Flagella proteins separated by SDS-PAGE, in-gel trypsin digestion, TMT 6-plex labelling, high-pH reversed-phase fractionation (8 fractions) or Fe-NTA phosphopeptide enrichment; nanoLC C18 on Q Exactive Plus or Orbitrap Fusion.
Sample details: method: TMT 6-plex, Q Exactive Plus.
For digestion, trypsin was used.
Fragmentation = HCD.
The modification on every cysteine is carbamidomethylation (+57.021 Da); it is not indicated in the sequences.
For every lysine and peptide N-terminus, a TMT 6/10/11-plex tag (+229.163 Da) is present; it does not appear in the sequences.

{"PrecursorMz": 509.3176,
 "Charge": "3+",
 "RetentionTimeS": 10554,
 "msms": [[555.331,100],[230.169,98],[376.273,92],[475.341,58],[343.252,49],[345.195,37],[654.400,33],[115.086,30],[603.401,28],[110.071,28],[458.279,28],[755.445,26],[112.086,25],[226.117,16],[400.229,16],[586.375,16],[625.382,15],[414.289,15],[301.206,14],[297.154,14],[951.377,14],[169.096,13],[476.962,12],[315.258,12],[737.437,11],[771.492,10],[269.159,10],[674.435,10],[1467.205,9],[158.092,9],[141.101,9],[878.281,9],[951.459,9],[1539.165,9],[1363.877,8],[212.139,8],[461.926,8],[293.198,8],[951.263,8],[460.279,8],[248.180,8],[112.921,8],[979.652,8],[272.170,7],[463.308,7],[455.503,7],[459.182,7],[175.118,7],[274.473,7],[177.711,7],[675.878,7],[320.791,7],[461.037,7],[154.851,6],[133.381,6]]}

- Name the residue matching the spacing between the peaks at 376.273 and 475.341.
  The separation is 99.068, consistent with valine (V) at residue mass 99.068.

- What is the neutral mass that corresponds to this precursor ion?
  The expression (m/z − 1.00728) × 3 evaluates to 1524.931 Da.

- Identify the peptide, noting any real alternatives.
  LPDVTPAQVK (99%)

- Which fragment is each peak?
  internal PA-CO = 141.101 | internal PA = 169.096 | intact tag = 230.169 | internal PAQ = 297.154 | a1 = 315.258 | b1 = 343.252 | y1 = 376.273 | y2 = 475.341 | b3 = 555.331 | y3-NH3 = 586.375 | y3 = 603.401 | b4 = 654.400 | y4 = 674.435 | b5-H2O = 737.437 | b5 = 755.445 | y5 = 771.492